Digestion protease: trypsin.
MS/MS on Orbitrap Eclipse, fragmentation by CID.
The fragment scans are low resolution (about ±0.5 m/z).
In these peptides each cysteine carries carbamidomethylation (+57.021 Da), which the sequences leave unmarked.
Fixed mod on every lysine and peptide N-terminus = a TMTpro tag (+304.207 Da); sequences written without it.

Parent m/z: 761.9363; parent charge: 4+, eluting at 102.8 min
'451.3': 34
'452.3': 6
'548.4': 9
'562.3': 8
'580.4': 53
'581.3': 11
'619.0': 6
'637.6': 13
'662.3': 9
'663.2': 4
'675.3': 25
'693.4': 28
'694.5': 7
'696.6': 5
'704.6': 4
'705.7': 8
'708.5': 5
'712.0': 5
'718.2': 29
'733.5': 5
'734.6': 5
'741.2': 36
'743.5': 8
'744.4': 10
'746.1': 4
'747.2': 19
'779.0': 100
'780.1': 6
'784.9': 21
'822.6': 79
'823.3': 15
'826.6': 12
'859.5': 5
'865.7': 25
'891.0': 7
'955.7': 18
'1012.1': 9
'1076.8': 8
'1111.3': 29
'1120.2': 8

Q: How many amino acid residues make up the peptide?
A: The peptide has 18 residues.

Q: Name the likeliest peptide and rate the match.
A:
1) EKEQLSSLQEELESLLEK | near certain, 99%

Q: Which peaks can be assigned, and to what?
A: 451.3 (y(1)), 452.3 (y(1) M+1), 580.4 (y(2)), 581.3 (y(2) M+1), 619.0 (b(5)(2+)), 662.3 (b(6)(2+)), 693.4 (y(3)), 694.5 (y(3) M+1), 826.6 (b(9)(2+)), 891.0 (b(10)(2+)), 955.7 (b(11)(2+)), 1012.1 (b(12)(2+)), 1076.8 (b(13)(2+)), 1111.3 (b(14)-18(2+)), 1120.2 (b(14)(2+))

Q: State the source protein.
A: Transcription initiation factor TFIID subunit 7 (TAF7, Q15545), residues 332 to 349.